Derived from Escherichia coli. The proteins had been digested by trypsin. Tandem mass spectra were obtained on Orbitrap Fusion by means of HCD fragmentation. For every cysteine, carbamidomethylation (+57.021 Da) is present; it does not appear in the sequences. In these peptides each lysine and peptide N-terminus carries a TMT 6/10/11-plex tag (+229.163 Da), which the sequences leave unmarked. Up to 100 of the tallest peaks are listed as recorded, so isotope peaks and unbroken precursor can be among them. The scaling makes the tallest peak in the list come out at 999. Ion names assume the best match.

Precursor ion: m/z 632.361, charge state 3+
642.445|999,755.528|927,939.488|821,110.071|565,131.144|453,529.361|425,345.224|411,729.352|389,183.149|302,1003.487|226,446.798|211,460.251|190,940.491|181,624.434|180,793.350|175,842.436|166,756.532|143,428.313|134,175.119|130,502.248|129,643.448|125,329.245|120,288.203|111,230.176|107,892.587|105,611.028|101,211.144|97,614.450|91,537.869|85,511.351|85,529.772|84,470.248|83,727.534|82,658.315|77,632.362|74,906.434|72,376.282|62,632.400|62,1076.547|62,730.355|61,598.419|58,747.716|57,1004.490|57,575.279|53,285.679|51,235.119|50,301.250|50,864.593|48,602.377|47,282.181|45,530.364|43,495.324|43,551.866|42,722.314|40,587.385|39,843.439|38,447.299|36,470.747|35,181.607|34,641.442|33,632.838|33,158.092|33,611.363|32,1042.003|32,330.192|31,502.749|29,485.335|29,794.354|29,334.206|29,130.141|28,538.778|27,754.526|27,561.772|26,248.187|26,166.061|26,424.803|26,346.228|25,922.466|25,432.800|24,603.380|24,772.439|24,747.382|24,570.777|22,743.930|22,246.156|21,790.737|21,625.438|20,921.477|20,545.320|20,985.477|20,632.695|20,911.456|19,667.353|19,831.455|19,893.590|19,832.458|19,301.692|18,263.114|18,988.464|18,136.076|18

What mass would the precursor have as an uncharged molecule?
1894.061 Da, where the mass equals 3 times (m/z − 1.00728).

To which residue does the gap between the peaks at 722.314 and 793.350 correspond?
The two peaks differ by 71.036; this matches alanine (A), residue mass 71.037.

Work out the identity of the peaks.
175.119 -> y(1), 288.203 -> y(2), 345.224 -> y(3), 460.251 -> y(4), 575.279 -> y(5), 722.314 -> y(6), 793.350 -> y(7), 906.434 -> y(8), 1003.487 -> y(9), 502.248 -> y(9)²⁺, 570.777 -> y(10)²⁺, 428.313 -> b(2), 529.361 -> b(3), 642.445 -> b(4), 755.528 -> b(5), 892.587 -> b(6), 446.798 -> b(6)²⁺, 495.324 -> b(7)²⁺, 551.866 -> b(8)²⁺, 587.385 -> b(9)²⁺, 158.092 -> y(1)-NH3, 658.315 -> y(6)-CH4SO, 729.352 -> y(7)-CH4SO, 842.436 -> y(8)-CH4SO, 939.488 -> y(9)-CH4SO, 985.477 -> y(9)-H2O, 470.248 -> y(9)-CH4SO²⁺, 1076.547 -> y(10)-CH4SO, 538.778 -> y(10)-CH4SO²⁺, 561.772 -> y(10)-H2O²⁺, 511.351 -> b(3)-H2O, 624.434 -> b(4)-H2O, 864.593 -> a(6), 611.028 -> p-CH4SO³⁺, 632.362 -> p³⁺, 183.149 -> int(PI-CO), 211.144 -> int(PI), 235.119 -> int(HP), 282.181 -> int(PIA), 110.071 -> imm(H), 130.141 -> reporter ion, 131.144 -> reporter ion, 346.228 -> y(3) 13C, 447.299 -> b(6)²⁺ 13C, 470.747 -> y(9)-CH4SO²⁺ 13C, 502.749 -> y(9)²⁺ 13C, 530.364 -> b(3) 13C, 611.363 -> p-CH4SO³⁺ 13C, 625.438 -> b(4)-H2O 13C, 632.695 -> p³⁺ 13C, 643.448 -> b(4) 13C, 730.355 -> y(7)-CH4SO 13C, 756.532 -> b(5) 13C, 794.354 -> y(7) 13C, 843.439 -> y(8)-CH4SO 13C, 893.590 -> b(6) 13C, 940.491 -> y(9)-CH4SO 13C, 1004.490 -> y(9) 13C

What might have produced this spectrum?
VVTLIHPIAM(+15.99)DDGLR (0.99)

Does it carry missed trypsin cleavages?
It has none.